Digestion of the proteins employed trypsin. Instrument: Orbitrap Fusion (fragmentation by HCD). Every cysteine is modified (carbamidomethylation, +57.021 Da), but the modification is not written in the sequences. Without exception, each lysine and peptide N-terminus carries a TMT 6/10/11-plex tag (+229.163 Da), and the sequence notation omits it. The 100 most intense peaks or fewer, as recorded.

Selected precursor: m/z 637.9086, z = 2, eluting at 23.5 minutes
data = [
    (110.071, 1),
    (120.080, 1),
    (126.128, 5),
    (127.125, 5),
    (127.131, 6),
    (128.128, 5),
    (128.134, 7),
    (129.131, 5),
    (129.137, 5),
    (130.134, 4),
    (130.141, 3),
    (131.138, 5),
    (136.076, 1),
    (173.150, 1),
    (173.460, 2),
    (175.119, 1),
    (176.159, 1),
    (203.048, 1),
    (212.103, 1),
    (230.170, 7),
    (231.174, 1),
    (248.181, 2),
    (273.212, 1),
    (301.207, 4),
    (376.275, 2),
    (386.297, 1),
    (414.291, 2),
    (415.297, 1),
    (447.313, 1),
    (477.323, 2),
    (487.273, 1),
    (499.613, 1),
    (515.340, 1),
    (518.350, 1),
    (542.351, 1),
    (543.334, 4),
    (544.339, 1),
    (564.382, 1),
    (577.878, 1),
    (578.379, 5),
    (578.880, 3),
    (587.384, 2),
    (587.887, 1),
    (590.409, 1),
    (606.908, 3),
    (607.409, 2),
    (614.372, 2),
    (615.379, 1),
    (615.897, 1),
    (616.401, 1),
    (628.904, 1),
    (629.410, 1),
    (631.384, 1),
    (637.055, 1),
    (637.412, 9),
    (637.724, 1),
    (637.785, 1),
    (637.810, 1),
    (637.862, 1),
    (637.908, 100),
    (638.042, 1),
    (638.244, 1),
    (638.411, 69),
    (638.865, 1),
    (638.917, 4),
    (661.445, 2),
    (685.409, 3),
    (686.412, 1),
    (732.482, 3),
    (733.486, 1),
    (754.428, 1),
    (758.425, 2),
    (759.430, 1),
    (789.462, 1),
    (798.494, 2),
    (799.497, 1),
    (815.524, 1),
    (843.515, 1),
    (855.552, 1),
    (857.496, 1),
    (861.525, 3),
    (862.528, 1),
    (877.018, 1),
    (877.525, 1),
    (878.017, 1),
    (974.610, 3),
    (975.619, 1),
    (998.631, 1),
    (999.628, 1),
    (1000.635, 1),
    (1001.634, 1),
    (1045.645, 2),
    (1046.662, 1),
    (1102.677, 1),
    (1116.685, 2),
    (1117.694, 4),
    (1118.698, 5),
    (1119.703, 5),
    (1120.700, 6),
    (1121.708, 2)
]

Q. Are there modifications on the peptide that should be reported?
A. No modifications to list.

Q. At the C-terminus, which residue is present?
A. T = threonine.

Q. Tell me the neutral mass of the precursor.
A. With 1.00728 as the proton mass, (m/z − 1.00728) × 2 = 1273.803 Da.

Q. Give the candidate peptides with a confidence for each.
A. ALEAALKT
Estimated probability: 99%

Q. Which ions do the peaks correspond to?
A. 126.128 -> reporter; 127.125 -> reporter; 127.131 -> reporter; 128.128 -> reporter; 128.134 -> reporter; 129.131 -> reporter; 129.137 -> reporter; 130.134 -> reporter; 130.141 -> reporter; 131.138 -> reporter; 230.170 -> intact tag; 231.174 -> intact tag 13C; 273.212 -> a1; 301.207 -> b1; 386.297 -> a2; 414.291 -> b2; 415.297 -> b2 13C; 477.323 -> y2; 515.340 -> a3; 543.334 -> b3; 544.339 -> b3 13C; 578.379 -> b7^2; 578.880 -> b7^2 13C; 590.409 -> y3; 614.372 -> b4; 615.379 -> b4 13C; 628.904 -> precursor-H2O^2; 629.410 -> precursor-H2O^2 13C; 637.908 -> precursor^2; 638.411 -> precursor^2 13C; 638.917 -> precursor^2 13C2; 661.445 -> y4; 685.409 -> b5; 686.412 -> b5 13C; 732.482 -> y5; 733.486 -> y5 13C; 798.494 -> b6; 799.497 -> b6 13C; 843.515 -> y6-H2O; 861.525 -> y6; 862.528 -> y6 13C; 974.610 -> y7; 975.619 -> y7 13C

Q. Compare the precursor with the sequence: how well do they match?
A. Calculation gives m/z 637.9078, hence an error of +1.2 ppm.

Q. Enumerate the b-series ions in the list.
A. b1, b2, b3, b4, b5, b6 and b7.